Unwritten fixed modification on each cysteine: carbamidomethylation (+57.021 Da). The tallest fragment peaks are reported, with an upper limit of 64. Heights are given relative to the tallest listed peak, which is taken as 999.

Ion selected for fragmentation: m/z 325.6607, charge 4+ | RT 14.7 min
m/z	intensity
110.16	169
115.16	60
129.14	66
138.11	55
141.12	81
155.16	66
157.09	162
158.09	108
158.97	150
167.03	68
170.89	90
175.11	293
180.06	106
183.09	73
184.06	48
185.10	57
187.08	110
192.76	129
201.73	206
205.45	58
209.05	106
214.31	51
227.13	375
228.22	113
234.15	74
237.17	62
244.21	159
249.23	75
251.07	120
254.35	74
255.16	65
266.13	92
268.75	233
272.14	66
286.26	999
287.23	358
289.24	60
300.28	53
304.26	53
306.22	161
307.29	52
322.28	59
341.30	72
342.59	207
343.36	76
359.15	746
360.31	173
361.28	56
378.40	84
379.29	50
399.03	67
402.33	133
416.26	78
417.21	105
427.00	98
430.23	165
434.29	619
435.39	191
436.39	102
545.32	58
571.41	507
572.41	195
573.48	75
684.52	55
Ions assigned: y1 +R at 175.11, y2 +M at 306.22, y3 +Q at 434.29, y4 +H at 571.41, y4^2 at 286.26, y5 +L at 684.52, y5^2 at 342.59, y6^2 +A at 378.40, b2 +SR at 244.21, b3 +D at 359.15, b3^2 at 180.06, b4 +A at 430.23, b5 +D at 545.32, y3-H2O at 416.26, y3-NH3 at 417.21, b2-NH3 at 227.13, b3-H2O at 341.30, imm. H at 110.16, b3+i at 360.31, y3+i at 435.39, y4+i at 572.41
Shortlist: {"SRDADALHQMR": 0.99}
Modified residues: none
Molecular formula: C51H86N20O18S
Monoisotopic mass: 1298.6150 Da
Explained intensity: 58%
Bonds covered: 9 of 10
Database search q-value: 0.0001
Precursor neutral mass: 1298.614 Da

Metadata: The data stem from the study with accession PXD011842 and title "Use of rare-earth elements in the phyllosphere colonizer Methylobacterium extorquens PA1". Source species: Methylorubrum extorquens PA1. Recorded for this sample: strain: PA1; material: bacterial cells. Peptides were produced with trypsin as the protease. MS2 spectra: HCD, acquired on Orbitrap Fusion. Fragments were measured at unit resolution, so match them within 0.5 m/z.